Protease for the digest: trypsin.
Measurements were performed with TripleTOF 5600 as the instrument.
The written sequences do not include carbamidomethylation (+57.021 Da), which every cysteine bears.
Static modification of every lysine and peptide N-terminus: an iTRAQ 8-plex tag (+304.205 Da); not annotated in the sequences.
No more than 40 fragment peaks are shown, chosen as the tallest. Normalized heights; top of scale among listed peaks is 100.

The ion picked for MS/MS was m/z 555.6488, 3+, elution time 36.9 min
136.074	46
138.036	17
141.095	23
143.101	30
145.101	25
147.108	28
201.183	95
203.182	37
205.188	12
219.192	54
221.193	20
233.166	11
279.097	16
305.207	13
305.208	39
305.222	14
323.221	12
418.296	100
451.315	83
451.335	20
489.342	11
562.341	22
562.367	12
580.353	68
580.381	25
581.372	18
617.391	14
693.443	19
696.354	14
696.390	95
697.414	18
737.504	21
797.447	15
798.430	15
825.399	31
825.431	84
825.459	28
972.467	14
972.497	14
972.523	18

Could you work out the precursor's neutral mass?
The expression (m/z − 1.00728) × 3 evaluates to 1663.925 Da.

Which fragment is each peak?
451.315 = y1 +K; 580.353 = y2 +E; 693.443 = y3 +L; 418.296 = b1 +I; 581.372 = b2 +Y; 696.390 = b3 +D; 825.431 = b4 +E; 972.497 = b5 +F; 562.341 = y2-H2O; 279.097 = internal YD; 136.074 = Imm-Y

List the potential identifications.
IYDEFLEK (very strong, 99%)